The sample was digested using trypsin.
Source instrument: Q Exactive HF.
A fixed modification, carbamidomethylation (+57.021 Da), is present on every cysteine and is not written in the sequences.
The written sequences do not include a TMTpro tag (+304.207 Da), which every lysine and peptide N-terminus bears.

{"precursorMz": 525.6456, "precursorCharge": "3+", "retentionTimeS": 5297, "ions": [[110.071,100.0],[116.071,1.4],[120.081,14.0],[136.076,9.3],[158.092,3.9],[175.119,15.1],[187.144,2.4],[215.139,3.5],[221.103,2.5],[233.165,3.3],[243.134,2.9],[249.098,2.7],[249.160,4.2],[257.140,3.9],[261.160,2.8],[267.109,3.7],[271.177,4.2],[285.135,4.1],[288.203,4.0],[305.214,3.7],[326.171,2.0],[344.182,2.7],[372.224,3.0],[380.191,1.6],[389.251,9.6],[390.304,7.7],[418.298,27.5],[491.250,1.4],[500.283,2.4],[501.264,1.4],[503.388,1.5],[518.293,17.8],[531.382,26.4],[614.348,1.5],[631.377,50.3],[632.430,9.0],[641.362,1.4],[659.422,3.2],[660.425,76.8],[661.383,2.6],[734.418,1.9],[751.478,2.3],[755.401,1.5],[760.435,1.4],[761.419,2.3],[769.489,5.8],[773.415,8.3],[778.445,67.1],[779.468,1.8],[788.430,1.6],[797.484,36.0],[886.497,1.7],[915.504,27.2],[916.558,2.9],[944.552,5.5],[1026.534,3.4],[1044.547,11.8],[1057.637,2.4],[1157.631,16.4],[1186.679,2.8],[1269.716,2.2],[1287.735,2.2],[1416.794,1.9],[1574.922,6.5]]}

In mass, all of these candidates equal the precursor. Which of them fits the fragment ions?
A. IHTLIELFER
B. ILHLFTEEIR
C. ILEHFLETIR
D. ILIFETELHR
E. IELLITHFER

Answer C: ILEHFLETIR. The counts of b and y ions that match are 4 for A, 7 for B, 17 for C, 5 for D and 5 for E.

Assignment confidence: high
Interpreted peaks: {"110.071": "imm(H)", "120.081": "imm(F)", "158.092": "y1-NH3", "175.119": "y1", "187.144": "internal-TI-CO", "215.139": "internal-TI", "233.165": "internal-FL-CO", "243.134": "internal-LE", "249.098": "internal-EH-H2O", "257.140": "internal-HF-CO", "261.160": "internal-FL", "267.109": "internal-EH", "271.177": "y2-NH3", "285.135": "internal-HF", "288.203": "y2", "305.214": "cleaved tag", "326.171": "internal-LET-H2O", "344.182": "internal-LET", "372.224": "y3-NH3", "380.191": "internal-LEH", "389.251": "y3", "390.304": "a1", "418.298": "b1", "491.250": "internal-FLET", "500.283": "y4-H2O", "501.264": "y4-NH3", "503.388": "a2", "518.293": "y4", "531.382": "b2", "614.348": "y5-NH3", "631.377": "y5", "632.430": "a3", "660.425": "b3", "760.435": "y6-H2O", "761.419": "y6-NH3", "769.489": "a4", "778.445": "y6", "779.468": "b4-H2O", "797.484": "b4", "915.504": "y7", "916.558": "a5", "944.552": "b5", "1026.534": "y8-H2O", "1044.547": "y8", "1057.637": "b6", "1157.631": "y9", "1186.679": "b7", "1269.716": "b8-H2O", "1287.735": "b8", "1574.922": "p"}